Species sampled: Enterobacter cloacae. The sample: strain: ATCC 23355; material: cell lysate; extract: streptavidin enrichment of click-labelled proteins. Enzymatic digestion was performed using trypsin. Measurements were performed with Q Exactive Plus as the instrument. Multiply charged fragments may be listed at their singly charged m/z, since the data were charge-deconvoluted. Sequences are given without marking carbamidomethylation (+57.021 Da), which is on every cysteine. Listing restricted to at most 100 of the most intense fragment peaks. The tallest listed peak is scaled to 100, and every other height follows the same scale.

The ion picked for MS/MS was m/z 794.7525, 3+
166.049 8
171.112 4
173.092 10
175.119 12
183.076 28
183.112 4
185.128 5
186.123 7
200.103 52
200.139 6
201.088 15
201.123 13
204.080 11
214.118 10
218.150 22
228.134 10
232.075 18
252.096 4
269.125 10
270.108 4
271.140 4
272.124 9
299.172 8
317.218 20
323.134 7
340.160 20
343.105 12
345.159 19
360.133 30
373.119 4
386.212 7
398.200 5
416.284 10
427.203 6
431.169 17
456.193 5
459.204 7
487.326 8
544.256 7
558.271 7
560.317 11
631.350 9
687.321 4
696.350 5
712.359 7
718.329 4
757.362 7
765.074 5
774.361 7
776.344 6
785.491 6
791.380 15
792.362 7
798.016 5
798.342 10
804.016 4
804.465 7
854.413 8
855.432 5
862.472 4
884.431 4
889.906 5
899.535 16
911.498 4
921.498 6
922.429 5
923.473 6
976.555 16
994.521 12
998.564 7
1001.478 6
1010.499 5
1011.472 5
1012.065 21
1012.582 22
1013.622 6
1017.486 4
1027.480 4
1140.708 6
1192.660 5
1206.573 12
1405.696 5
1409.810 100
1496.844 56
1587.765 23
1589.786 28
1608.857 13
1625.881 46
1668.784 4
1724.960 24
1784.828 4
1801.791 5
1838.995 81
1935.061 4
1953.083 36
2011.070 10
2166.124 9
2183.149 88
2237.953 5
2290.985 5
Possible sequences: {"AQCAINVESPGDKLNANLAVVAK": 0.99}
PTMs: only the fixed ones | Molecular formula: C101H172N30O34S | Calculated monoisotopic mass: 2381.2373 Da | Explained intensity: 63% | Source protein: Insulinase family protein (HWQ14_06195, A0A7H8UBV3) | Measured neutral mass: 2381.236 Da | Residues the ladder does not order: A1-Q2, P10-D12, K13-L14, N17-L18, A22-K23
Peaks accounted for:
m/z 218.150: y2
m/z 317.218: y3
m/z 416.284: y4
m/z 487.326: y5
m/z 785.491: y8
m/z 899.535: y9
m/z 1140.708: y11
m/z 1409.810: y14
m/z 1496.844: y15
m/z 1625.881: y16
m/z 1724.960: y17
m/z 1838.995: y18
m/z 976.555: y19++
m/z 1012.065: y20++
m/z 2183.149: y21
m/z 200.103: b2
m/z 360.133: b3
m/z 431.169: b4
m/z 544.256: b5
m/z 757.362: b7
m/z 1668.784: b16
m/z 200.139: y2-H2O
m/z 201.123: y2-NH3
m/z 1608.857: y16-NH3
m/z 911.498: y18-NH3++
m/z 1935.061: y19-NH3
m/z 2166.124: y21-NH3
m/z 183.076: b2-NH3
m/z 343.105: b3-NH3
m/z 171.112: int(AV)
m/z 185.128: int(AI)
m/z 186.123: int(NV-CO)
m/z 204.080: int(CA-CO)
m/z 214.118: int(NV)
m/z 228.134: int(IN)
m/z 232.075: int(CA)
m/z 270.108: int(PGD)
m/z 299.172: int(AIN)
m/z 345.159: int(CAI)
m/z 398.200: int(PGDK)
m/z 459.204: int(CAIN)